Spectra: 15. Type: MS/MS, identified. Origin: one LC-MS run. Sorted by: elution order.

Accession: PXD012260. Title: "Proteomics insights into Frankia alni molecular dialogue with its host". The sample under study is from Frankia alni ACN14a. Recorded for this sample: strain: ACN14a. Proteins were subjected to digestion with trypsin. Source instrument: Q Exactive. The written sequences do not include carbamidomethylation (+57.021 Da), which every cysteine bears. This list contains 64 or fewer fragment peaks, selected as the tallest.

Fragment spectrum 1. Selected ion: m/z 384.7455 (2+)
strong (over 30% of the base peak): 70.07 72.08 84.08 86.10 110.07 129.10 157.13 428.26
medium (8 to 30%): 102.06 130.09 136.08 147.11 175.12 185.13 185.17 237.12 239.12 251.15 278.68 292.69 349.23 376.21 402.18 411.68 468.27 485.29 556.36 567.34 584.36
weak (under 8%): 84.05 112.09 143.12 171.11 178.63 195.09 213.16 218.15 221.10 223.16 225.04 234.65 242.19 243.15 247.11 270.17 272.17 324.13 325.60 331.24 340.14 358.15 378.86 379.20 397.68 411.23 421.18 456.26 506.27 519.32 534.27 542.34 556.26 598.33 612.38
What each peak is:
175.12 y1 +R
272.17 y2 +P
485.29 y4 +GR
243.15 y4(2+)
584.36 y5 +V
292.69 y5(2+)
349.23 y6(2+) +L
185.13 b2 +AL
468.27 y4-NH3
567.34 y5-NH3
157.13 a2
70.07 imm(P)
72.08 imm(V)
86.10 imm(L/I)
112.09 imm(R-NH3)
Peptide: ALVGRPR [fairly confident, 95%]

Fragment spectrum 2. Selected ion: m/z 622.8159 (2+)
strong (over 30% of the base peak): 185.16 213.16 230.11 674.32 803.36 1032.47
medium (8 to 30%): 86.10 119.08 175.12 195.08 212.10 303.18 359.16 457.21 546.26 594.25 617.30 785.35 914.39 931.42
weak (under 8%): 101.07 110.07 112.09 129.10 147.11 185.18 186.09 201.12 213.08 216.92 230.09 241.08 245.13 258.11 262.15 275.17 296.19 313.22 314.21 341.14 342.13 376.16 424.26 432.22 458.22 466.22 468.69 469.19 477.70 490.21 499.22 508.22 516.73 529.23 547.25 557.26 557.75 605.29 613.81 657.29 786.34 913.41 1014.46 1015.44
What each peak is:
175.12 y1 +R
303.18 y2 +Q
432.22 y3 +E
546.26 y4 +N
617.30 y5 +A
674.32 y6 +G
803.36 y7 +E
931.42 y8 +Q
466.22 y8(2+)
1032.47 y9 +T
516.73 y9(2+)
213.16 b2 +LV
314.21 b3 +T
529.23 y4-NH3
657.29 y6-NH3
785.35 y7-H2O
786.34 y7-NH3
913.41 y8-H2O
914.39 y8-NH3
457.21 y8-H2O(2+)
1014.46 y9-H2O
1015.44 y9-NH3
508.22 y9-NH3(2+)
296.19 b3-H2O
424.26 b4-H2O
185.16 a2
613.81 precursor-H2O(2+)
186.09 internal AN
201.12 internal VT
212.10 internal TQ-H2O
230.11 internal TQ
258.11 internal QE
341.14 internal TQE-H2O
359.16 internal TQE
86.10 imm(L/I)
101.07 imm(Q)
112.09 imm(R-NH3)
Peptide: LVTQEGANEQR [confident, 99%]

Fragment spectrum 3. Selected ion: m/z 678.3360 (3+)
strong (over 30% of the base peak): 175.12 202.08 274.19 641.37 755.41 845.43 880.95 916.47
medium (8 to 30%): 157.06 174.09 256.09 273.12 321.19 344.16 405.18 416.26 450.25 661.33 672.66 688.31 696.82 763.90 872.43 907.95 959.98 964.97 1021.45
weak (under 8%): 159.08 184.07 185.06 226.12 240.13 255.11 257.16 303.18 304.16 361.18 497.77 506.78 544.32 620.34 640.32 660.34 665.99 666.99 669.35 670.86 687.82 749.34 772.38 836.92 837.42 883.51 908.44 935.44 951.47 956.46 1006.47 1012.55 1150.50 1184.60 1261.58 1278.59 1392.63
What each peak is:
175.12 y1 +R
303.18 y2 +Q
416.26 y3 +L
544.32 y4 +Q
641.37 y5 +P
321.19 y5(2+)
755.41 y6 +N
883.51 y7 +K
1012.55 y8 +E
506.78 y8(2+)
1184.60 y10 +GD
670.86 y11(2+) +R
763.90 y12(2+) +W
845.43 y13(2+) +Y
880.95 y14(2+) +A
916.47 y15(2+) +A
959.98 y16(2+) +S
640.32 y16(3+)
202.08 b2 +NS
273.12 b3 +A
344.16 b4 +A
1021.45 b9
1278.59 b11 +EK
1392.63 b12 +N
696.82 b12(2+)
497.77 y8-H2O(2+)
836.92 y13-NH3(2+)
872.43 y14-NH3(2+)
907.95 y15-NH3(2+)
951.47 y16-NH3(2+)
184.07 b2-H2O
185.06 b2-NH3
255.11 b3-H2O
256.09 b3-NH3
687.82 b12-H2O(2+)
688.31 b12-NH3(2+)
174.09 a2
672.66 precursor-NH3(3+)
159.08 internal SA
226.12 internal PQ
837.42 y13-NH3(2+) M+1
Peptide: NSAAYWRGDEKNPQLQR [confident, 99%]

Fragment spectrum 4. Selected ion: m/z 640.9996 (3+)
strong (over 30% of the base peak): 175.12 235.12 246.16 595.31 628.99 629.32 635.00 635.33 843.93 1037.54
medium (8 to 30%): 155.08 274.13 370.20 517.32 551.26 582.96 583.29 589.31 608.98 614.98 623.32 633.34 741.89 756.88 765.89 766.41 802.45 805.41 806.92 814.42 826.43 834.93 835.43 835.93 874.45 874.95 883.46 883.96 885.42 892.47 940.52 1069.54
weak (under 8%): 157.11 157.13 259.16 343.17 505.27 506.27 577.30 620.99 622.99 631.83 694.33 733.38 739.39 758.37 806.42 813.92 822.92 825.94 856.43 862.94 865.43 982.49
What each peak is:
175.12 y1 +R
517.32 y4 +SVR
259.16 y4(2+)
802.45 y7 +GID
741.89 y14(2+)
843.93 y16(2+) +GF
892.47 y17(2+) +P
595.31 y17(3+)
235.12 b2 +HP
157.11 y1-H2O
733.38 y14-NH3(2+)
806.42 y15-H2O(2+)
806.92 y15-NH3(2+)
834.93 y16-H2O(2+)
883.46 y17-H2O(2+)
883.96 y17-NH3(2+)
274.13 b3-H2O
551.26 b11-H2O(2+)
635.00 precursor-H2O(3+)
155.08 internal PG
635.33 precursor-H2O(3+) M+1
835.43 y16-H2O(2+) M+1
Peptide: HPGFGGTPRPDGIDSVRR [fairly confident, 90%]

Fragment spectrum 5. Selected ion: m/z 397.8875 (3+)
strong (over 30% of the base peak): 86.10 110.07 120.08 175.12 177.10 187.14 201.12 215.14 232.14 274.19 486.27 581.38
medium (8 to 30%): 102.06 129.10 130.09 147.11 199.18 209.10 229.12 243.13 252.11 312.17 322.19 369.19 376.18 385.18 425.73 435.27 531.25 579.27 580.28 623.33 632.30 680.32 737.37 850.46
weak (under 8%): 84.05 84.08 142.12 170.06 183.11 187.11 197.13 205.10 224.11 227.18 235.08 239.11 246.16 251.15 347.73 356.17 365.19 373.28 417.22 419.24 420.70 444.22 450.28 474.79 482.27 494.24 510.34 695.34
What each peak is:
175.12 y1 +R
274.19 y2 +V
486.27 y4 +PD
623.33 y5 +H
312.17 y5(2+)
737.37 y6 +N
369.19 y6(2+)
850.46 y7 +I
425.73 y7(2+)
482.27 y8(2+) +I
229.12 b2 +VE
417.22 y7-NH3(2+)
201.12 a2
365.19 internal INH
84.05 imm(E-H2O)
86.10 imm(L/I)
102.06 imm(E)
110.07 imm(H)
Peptide: VEIINHPDVR [confident, 99%]

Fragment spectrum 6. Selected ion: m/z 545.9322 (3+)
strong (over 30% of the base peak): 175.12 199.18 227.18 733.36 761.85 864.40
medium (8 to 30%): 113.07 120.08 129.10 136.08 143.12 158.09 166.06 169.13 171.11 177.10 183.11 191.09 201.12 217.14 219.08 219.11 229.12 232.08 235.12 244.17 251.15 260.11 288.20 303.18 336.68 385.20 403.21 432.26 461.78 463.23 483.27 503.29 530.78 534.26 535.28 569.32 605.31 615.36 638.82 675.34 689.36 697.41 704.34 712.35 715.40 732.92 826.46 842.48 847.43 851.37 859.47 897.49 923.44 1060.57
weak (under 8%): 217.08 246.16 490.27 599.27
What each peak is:
175.12 y1 +R
246.16 y2 +A
432.26 y4 +SV
569.32 y5 +H
697.41 y6 +K
826.46 y7 +E
897.49 y8 +A
1060.57 y9 +Y
530.78 y9(2+)
638.82 y11(2+) +SE
704.34 y12(2+) +M
761.85 y13(2+) +D
229.12 b2 +ID
158.09 y1-NH3
201.12 a2
136.08 imm(Y)
Peptide: IDMSEYAEKHSVAR [confident, 99%]

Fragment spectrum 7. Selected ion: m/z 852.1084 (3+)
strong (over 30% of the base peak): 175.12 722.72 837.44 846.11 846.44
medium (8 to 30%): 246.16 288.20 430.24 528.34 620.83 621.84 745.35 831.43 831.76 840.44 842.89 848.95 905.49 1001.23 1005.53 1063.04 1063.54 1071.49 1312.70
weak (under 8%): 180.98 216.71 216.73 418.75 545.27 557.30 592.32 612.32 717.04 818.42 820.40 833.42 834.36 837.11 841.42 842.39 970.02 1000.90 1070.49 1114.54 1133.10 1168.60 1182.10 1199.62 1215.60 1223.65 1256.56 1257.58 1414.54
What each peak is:
175.12 y1 +R
430.24 y4 +PGT
418.75 y7(2+) +HLR
592.32 y10(2+) +PYS
620.83 y11(2+) +G
848.95 y17(2+)
905.49 y18(2+) +I
970.02 y19(2+) +E
1005.53 y20(2+) +A
545.27 b5
745.35 b7 +AE
1114.54 b12
1215.60 b13 +T
1063.04 b21(2+)
612.32 y11-NH3(2+)
1182.10 b24-NH3(2+)
846.11 precursor-H2O(3+)
846.44 precursor-NH3(3+)
1063.54 b21(2+) M+1
Peptide: TTADRAEIGAGATVGPYSHLRPGTR [fairly confident, 90%]

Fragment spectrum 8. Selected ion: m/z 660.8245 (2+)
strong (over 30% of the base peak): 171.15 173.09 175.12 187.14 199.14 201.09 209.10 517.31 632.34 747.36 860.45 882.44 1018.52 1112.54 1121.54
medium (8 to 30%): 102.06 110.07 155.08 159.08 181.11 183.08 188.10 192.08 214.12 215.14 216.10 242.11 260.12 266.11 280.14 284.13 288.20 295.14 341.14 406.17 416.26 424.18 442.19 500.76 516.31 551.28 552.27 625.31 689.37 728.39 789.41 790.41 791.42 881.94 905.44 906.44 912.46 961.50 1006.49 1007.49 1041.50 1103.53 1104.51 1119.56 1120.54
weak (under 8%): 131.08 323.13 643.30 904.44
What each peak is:
175.12 y1 +R
288.20 y2 +L
416.26 y3 +Q
517.31 y4 +T
632.34 y5 +D
747.36 y6 +D
860.45 y7 +L
961.50 y8 +T
1018.52 y9 +G
1119.56 y10 +T
201.09 b2 +EA
500.76 y9-H2O(2+)
551.28 y10-H2O(2+)
183.08 b2-H2O
284.13 b3-H2O
341.14 b4-H2O
442.19 b5-H2O
102.06 a1
173.09 a2
131.08 internal TG-CO
159.08 internal TG
187.14 internal TL-CO
215.14 internal TL
242.11 internal TGT-H2O
260.12 internal TGT
Peptide: EATGTLDDTQLR as its M+1 isotope [fairly confident, 90%]

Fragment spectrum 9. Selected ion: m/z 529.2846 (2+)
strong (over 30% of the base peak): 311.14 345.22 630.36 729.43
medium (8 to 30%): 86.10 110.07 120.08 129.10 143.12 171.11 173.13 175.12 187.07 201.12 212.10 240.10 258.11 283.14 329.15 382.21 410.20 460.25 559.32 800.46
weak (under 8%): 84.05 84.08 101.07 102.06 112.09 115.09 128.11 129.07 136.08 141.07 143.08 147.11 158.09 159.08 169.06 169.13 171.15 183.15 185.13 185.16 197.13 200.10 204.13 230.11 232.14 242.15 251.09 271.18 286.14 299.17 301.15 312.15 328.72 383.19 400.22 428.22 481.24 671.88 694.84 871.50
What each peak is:
175.12 y1 +R
232.14 y2 +G
345.22 y3 +L
460.25 y4 +D
559.32 y5 +V
630.36 y6 +A
729.43 y7 +V
800.46 y8 +A
871.50 y9 +A
187.07 b2 +EG
258.11 b3 +A
329.15 b4 +A
428.22 b5 +V
158.09 y1-NH3
169.06 b2-H2O
240.10 b3-H2O
311.14 b4-H2O
410.20 b5-H2O
481.24 b6-H2O
102.06 a1
159.08 a2
230.11 a3
301.15 a4
400.22 a5
101.07 internal GA-CO
115.09 internal AA-CO
129.07 internal GA
143.08 internal AA
143.12 internal AV-CO
171.11 internal AV
200.10 internal GAA
242.15 internal AAV
286.14 internal AVD
299.17 internal GAAV
84.05 imm(E-H2O)
86.10 imm(L/I)
112.09 imm(R-NH3)
Peptide: EGAAVAVDLGR [confident, 99%]

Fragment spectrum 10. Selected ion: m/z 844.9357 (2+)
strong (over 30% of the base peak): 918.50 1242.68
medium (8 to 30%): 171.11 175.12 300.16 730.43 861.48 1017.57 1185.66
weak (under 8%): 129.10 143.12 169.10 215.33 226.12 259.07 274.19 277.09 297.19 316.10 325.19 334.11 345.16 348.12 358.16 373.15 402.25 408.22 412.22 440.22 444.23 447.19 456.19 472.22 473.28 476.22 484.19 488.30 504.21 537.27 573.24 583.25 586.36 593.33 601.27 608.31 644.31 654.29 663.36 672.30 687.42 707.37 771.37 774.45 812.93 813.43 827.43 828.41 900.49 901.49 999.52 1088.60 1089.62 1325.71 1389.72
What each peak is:
175.12 y1 +R
274.19 y2 +V
402.25 y3 +Q
473.28 y4 +A
586.36 y5 +L
687.42 y6 +T
774.45 y7 +S
861.48 y8 +S
918.50 y9 +G
1017.57 y10 +V
1088.60 y11 +A
1185.66 y12 +P
593.33 y12(2+)
1242.68 y13 +G
1389.72 y14 +M[+15.9949]
171.11 b2 +VA
300.16 b3 +E
447.19 b4 +M[+15.9949]
504.21 b5 +G
601.27 b6 +P
672.30 b7 +A
771.37 b8 +V
900.49 y9-H2O
1325.71 y14-CH4SO
440.22 b5-CH4SO
537.27 b6-CH4SO
583.25 b6-H2O
608.31 b7-CH4SO
654.29 b7-H2O
707.37 b8-CH4SO
143.12 a2
476.22 a5
644.31 a7
812.93 precursor-CH4SO(2+)
169.10 internal PA
226.12 internal GPA
259.07 internal EM[+15.9949]-H2O
277.09 internal EM[+15.9949]
316.10 internal EM[+15.9949]G-H2O
325.19 internal GPAV
334.11 internal EM[+15.9949]G
348.12 internal AEM[+15.9949]
373.15 internal M[+15.9949]GPA
412.22 internal PAVGS
813.43 precursor-CH4SO(2+) M+1
Peptide: VAEM[+15.9949]GPAVGSSTLAQVR [confident, 99%]

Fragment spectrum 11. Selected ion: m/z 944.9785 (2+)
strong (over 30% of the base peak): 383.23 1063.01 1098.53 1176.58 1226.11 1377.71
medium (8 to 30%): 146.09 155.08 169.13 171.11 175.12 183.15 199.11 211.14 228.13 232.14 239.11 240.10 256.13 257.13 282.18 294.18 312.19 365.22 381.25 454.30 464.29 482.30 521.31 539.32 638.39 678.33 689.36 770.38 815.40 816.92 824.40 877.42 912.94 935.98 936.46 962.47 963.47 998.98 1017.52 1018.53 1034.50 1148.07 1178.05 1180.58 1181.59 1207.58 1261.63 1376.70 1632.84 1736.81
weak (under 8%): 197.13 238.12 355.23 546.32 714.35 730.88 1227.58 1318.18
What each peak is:
175.12 y1 +R
714.35 y6
815.40 y7 +T
962.47 y8 +F
824.40 y15(2+)
936.46 precursor-NH3(2+)
Peptide: AAVGPDTTTLFTHDTVSR [fairly confident, 90%]
Probably co-isolated: QQPGTPVYGADLDAAGTVK (2+), giving b2 257.13, y6 546.32, y11 1017.52, y12 1180.58, y14 1376.70

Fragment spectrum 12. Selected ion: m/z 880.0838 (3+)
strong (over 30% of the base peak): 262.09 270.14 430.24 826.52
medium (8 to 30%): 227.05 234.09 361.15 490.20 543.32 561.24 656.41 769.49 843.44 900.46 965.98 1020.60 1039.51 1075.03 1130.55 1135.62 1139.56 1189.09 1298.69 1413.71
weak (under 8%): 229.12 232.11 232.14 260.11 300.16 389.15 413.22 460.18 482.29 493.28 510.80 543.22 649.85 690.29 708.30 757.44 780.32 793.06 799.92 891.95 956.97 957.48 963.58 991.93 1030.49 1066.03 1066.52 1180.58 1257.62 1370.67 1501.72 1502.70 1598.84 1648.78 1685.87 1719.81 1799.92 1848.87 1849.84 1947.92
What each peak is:
232.14 y2 +GR
430.24 y4 +PT
543.32 y5 +I
656.41 y6 +L
769.49 y7 +L
826.52 y8 +G
963.58 y9 +H
482.29 y9(2+)
1020.60 y10 +G
510.80 y10(2+)
1135.62 y11 +D
1298.69 y12 +Y
649.85 y12(2+)
1413.71 y13 +D
1598.84 y15 +GK
799.92 y15(2+)
1685.87 y16 +S
843.44 y16(2+)
1799.92 y17 +N
900.46 y17(2+)
965.98 y18(2+) +M
1039.51 y19(2+) +F
1075.03 y20(2+) +A
1139.56 y21(2+) +E
1189.09 y22(2+) +V
793.06 y22(3+)
262.09 b2 +TC
361.15 b3 +V
490.20 b4 +E
561.24 b5 +A
708.30 b6 +F
991.93 b18(2+)
413.22 y4-NH3
891.95 y17-NH3(2+)
956.97 y18-H2O(2+)
1066.03 y20-H2O(2+)
1066.52 y20-NH3(2+)
1130.55 y21-H2O(2+)
1180.58 y22-NH3(2+)
543.22 b5-H2O
690.29 b6-H2O
234.09 a2
229.12 internal VE
232.11 internal CV-CO
260.11 internal CV
300.16 internal VEA
389.15 internal CVE
460.18 internal CVEA
957.48 y18-H2O(2+) M+1
Peptide: TCVEAFMNSGKDYDGHGLLIPTGR [confident, 99%]

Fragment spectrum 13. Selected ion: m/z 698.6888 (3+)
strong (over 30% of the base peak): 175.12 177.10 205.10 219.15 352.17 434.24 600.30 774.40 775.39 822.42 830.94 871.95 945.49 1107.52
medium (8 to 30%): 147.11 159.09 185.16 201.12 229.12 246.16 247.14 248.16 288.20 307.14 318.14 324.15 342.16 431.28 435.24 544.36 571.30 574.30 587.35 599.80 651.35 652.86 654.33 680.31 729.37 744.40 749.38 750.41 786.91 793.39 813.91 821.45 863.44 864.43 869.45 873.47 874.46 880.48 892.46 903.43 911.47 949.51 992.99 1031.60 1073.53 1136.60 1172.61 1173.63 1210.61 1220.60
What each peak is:
147.11 y1 +K
248.16 y2 +T
434.24 y3 +W
571.30 y4 +H
775.39 y6 +GF
874.46 y7 +V
822.42 y14(2+)
871.95 y15(2+) +V
945.49 y16(2+) +F
205.10 b2 +GF
352.17 b3 +F
1107.52 b10
1220.60 b11 +L
813.91 y14-NH3(2+)
863.44 y15-NH3(2+)
177.10 a2
219.15 internal FV-CO
247.14 internal FV
324.15 internal HW
342.16 internal GFH
159.09 imm(W)
Peptide: GFFVAERDGQLVGFHWTK [confident, 99%]

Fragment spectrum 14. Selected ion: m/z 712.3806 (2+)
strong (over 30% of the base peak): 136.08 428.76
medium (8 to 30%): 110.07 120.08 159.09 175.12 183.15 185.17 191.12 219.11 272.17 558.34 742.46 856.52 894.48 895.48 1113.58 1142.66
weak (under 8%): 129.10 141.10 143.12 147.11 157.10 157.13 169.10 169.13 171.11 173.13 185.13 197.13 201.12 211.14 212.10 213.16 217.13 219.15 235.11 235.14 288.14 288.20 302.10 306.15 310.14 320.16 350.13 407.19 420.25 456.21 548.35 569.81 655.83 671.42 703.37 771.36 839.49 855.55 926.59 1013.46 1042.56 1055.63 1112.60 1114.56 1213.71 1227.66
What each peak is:
175.12 y1 +R
272.17 y2 +P
856.52 y7
428.76 y7(2+)
219.11 b2 +AF
306.15 b3 +S
839.49 y7-NH3
420.25 y7-NH3(2+)
288.14 b3-H2O
191.12 a2
703.37 precursor-H2O(2+)
350.13 internal SFD
120.08 imm(F)
Peptide: AFSFDPFAIRPR [fairly confident, 90%]

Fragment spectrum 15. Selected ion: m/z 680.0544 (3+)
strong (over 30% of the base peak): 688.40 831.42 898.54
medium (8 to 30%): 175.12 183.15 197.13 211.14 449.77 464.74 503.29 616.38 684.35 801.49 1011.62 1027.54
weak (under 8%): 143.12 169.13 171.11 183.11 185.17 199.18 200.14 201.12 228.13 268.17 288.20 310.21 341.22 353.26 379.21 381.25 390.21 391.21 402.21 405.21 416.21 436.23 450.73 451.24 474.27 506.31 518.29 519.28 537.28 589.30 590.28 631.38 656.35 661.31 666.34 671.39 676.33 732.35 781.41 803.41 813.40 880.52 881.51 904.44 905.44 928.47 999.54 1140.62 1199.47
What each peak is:
175.12 y1 +R
405.21 y3 +TE
518.29 y4 +L
631.38 y5 +L
688.40 y6 +G
801.49 y7 +I
898.54 y8 +P
449.77 y8(2+)
1011.62 y9 +L
506.31 y9(2+)
171.11 b2 +AV
379.21 b4 +AH
436.23 b5 +G
537.28 b6 +T
684.35 b7 +F
831.42 b8 +F
416.21 b8(2+)
928.47 b9 +P
464.74 b9(2+)
1027.54 b10 +V
1140.62 b11 +L
880.52 y8-H2O
881.51 y8-NH3
666.34 b7-H2O
813.40 b8-H2O
143.12 a2
656.35 a7
999.54 a10
169.13 internal PV-CO
183.15 internal LP-CO
197.13 internal PV
211.14 internal LP
268.17 internal PIG
310.21 internal PVL
381.25 internal LPIG
Peptide: AVAHGTFFPVLPIGLLTER [confident, 99%]
Probably co-isolated: STTLNMIAGLEDISDGELR (3+), giving y2 288.20, y4 474.27, y5 589.30, y6 676.33, y8 904.44